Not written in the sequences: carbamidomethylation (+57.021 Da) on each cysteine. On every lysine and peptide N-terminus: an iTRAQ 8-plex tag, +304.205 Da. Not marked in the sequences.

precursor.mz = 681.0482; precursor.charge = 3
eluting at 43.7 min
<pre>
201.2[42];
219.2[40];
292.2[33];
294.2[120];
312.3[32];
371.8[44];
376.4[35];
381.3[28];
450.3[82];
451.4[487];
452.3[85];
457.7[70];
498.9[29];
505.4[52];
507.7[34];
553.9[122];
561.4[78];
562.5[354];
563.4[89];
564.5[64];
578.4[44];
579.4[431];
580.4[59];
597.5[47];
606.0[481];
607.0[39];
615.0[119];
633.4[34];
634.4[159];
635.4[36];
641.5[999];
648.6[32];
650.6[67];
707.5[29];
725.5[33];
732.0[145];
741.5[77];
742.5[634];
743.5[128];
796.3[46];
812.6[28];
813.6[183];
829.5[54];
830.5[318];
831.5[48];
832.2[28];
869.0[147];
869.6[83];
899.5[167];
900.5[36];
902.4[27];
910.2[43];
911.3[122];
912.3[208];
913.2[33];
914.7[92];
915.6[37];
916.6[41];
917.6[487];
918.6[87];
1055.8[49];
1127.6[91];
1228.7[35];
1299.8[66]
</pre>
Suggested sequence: AEEPVSPLTAYQK [confident, 99%]
Mods: only the fixed ones | Formula: C78[13C]14H149N21[15N]2O28 | Precursor mass error: -6.1 ppm | Share of listed intensity explained: 79% | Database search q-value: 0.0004 | Measured neutral mass: 2040.123 Da
Ion assignments: 451.4 -> y1 | 579.4 -> y2 | 742.5 -> y3 | 371.8 -> y3++ | 813.6 -> y4 | 914.7 -> y5 | 376.4 -> b1 | 634.4 -> b3 | 830.5 -> b5 | 917.6 -> b6 | 507.7 -> b7++ | 1127.6 -> b8 | 1228.7 -> b9 | 615.0 -> b9++ | 1299.8 -> b10 | 650.6 -> b10++ | 732.0 -> b11++ | 561.4 -> y2-H2O | 725.5 -> y3-NH3 | 553.9 -> y7-H2O++ | 597.5 -> y8-H2O++ | 812.6 -> b5-H2O | 899.5 -> b6-H2O | 450.3 -> b6-H2O++ | 498.9 -> b7-H2O++ | 606.0 -> b9-H2O++ | 641.5 -> b10-H2O++ | 562.5 -> y2-NH3 or y7++ | 452.3 -> y1 13C | 580.4 -> y2 13C | 635.4 -> b3 13C | 743.5 -> y3 13C | 831.5 -> b5 13C | 900.5 -> b6-H2O 13C | 915.6 -> y5 13C | 918.6 -> b6 13C

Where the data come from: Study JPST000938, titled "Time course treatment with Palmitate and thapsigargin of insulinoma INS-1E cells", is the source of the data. Taxonomy: Rattus rattus. Experimental condition: material: INS-1E insulinoma cells; strain: INS-1E. Digested with trypsin. For these measurements the instrument was LTQ Orbitrap Velos and fragmentation was done by CID. MS2 resolution: low (0.5 m/z tolerance).